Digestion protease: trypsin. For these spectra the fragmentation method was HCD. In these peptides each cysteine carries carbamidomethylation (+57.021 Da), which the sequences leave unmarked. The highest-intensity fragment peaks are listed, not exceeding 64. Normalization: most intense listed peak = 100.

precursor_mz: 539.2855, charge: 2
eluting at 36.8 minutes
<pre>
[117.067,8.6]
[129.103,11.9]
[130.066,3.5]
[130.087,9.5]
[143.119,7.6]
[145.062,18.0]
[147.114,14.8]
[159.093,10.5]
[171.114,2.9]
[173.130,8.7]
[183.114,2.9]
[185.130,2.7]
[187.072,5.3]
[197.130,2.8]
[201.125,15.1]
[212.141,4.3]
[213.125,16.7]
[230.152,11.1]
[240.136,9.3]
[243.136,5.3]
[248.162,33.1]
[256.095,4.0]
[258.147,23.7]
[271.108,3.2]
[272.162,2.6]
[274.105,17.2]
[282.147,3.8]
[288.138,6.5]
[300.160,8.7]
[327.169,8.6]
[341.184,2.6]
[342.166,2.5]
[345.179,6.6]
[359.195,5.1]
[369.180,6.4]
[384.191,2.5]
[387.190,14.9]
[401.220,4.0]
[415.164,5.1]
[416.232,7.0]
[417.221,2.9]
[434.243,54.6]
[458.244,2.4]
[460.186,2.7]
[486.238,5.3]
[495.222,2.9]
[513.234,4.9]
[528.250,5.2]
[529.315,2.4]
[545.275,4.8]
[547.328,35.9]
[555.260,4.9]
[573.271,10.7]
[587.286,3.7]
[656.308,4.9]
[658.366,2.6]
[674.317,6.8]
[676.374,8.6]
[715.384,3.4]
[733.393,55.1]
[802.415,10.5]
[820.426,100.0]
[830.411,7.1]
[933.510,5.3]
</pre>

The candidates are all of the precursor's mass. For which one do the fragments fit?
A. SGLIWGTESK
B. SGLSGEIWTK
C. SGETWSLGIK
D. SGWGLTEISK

B

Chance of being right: 99%
Annotated peaks:
y1	147.114
y2	248.162
y3	434.243
y4	547.328
y5	676.374
y6	733.393
y7	820.426
y8	933.510
b2	145.062
b3	258.147
b4	345.179
b8	830.411
y1-H2O	129.103
y1-NH3	130.087
y3-H2O	416.232
y3-NH3	417.221
y4-H2O	529.315
y5-H2O	658.366
y6-H2O	715.384
y7-H2O	802.415
b3-H2O	240.136
b4-H2O	327.169
b5-H2O	384.191
b6-H2O	513.234
a2	117.067
a3	230.152
int. GL-CO	143.119
int. GL	171.114
int. LS-CO	173.130
int. LS-H2O	183.114
int. GE	187.072
int. LS	201.125
int. EI	243.136
int. SGE-H2O	256.095
int. SGE	274.105
int. GEI-H2O	282.147
int. WT	288.138
int. GEI	300.160
int. LSGE	387.190
int. IWT	401.220
int. GEIW	486.238
imm(W)	159.093